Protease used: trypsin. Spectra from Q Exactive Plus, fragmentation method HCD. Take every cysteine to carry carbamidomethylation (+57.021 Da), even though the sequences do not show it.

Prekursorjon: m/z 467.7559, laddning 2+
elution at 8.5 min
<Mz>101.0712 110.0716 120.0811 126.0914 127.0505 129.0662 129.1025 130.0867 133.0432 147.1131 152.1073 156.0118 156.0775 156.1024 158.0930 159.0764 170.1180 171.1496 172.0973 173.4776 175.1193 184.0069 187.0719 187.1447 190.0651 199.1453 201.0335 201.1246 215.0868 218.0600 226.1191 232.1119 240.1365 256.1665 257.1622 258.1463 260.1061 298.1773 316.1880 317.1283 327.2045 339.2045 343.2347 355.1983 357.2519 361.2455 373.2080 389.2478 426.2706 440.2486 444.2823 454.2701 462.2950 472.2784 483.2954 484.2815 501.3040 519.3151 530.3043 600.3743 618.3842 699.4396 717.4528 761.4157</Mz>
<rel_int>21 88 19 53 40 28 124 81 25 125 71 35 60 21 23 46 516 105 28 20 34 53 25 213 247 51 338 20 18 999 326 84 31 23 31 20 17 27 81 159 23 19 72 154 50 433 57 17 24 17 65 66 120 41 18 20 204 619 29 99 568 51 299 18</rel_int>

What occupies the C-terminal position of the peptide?
K (lysine).

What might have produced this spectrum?
GCVVGTK(hib)K (confidence 90%)

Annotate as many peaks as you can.
218.0600,b2
519.3151,y4
618.3842,y5
361.2455,y2
717.4528,y6
190.0651,a2
501.3040,y4-18
317.1283,b3
355.1983,int. GTK(hib)-18
147.1131,y1
129.1025,y1-18
462.2950,y3
171.1496,int. VV-28
600.3743,y5-18
232.1119,int. CV-28
316.1880,int. TK(hib)
130.0867,y1-17
343.2347,y2-18
444.2823,y3-18
373.2080,int. GTK(hib)
699.4396,y6-18
199.1453,int. VV
159.0764,int. GT
472.2784,int. VGTK(hib)
240.1365,int. VGT-18
298.1773,int. TK(hib)-18
133.0432,C(cam) immonium
256.1665,int. VVG
258.1463,int. VGT
260.1061,int. CV

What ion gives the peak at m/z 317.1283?
Peak at m/z 317.1283, assigned b3: the first 3 residues (GCV), charge 1+.

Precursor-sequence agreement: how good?
theoretical_mz=467.7550; error=+2.0 ppm.

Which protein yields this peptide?
Large ribosomal subunit protein uL3 (Rpl3, P27659), residues 335 to 342; it is shared, with other genes numbering 1.